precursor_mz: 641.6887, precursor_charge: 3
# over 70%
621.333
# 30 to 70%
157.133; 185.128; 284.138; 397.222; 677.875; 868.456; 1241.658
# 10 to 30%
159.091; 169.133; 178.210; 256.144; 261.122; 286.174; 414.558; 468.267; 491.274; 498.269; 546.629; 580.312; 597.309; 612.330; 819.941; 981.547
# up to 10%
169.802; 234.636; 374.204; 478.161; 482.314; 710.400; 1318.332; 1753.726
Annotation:
- 468.267: y(4)
- 234.636: y(4)++
- 597.309: y(5)
- 710.400: y(6)
- 868.456: y(8)
- 981.547: y(9)
- 491.274: y(9)++
- 1241.658: y(11)
- 621.333: y(11)++
- 677.875: y(12)++
- 546.629: y(14)+++
- 580.312: y(15)+++
- 185.128: b(2)
- 286.174: b(3)
- 397.222: y(7)-H2O++
- 612.330: y(11)-H2O++
- 157.133: a(2)
- 256.144: int PW-CO
- 261.122: int PY
- 284.138: int PW
- 374.204: int LPY
- 498.269: int ITPW
- 159.091: immonium W
Proposed sequence: AITPWLPYLGTLEHVGR
Estimated probability: 99%
Next best: nothing close
Modified residues: none
Monoisotopic mass: 1922.0414 Da
Mass error: +1.5 ppm
Share of listed intensity explained: 86%
From protein: Peptidase (MSMEI_5230, I7GF90)
Position in protein: 21-37
Species: Mycolicibacterium smegmatis
Precursor neutral mass: 1922.044 Da
Residues whose order the peaks leave open: A1-I2, P4-W5, P7-Y8, G10-T11, H14-R17

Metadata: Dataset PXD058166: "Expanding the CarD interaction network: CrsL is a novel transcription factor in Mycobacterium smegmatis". Taxonomy: Mycolicibacterium smegmatis. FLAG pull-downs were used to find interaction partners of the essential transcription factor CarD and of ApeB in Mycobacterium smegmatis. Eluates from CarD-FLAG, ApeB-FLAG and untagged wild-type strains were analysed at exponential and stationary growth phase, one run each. Recorded for this sample: material: cells; genotype: ApeB-FLAG; treatment: anhydrotetracycline induction; dose: 10 ng/mL anhydrotetracycline; time: stationary phase (24 h); medium: Middlebrook 7H9 with 0.2% glycerol and 0.05% Tween 80; extract: anti-FLAG immunoprecipitation eluate. The protease here was trypsin. The spectra come from Orbitrap Fusion Lumos, and fragmentation was by HCD.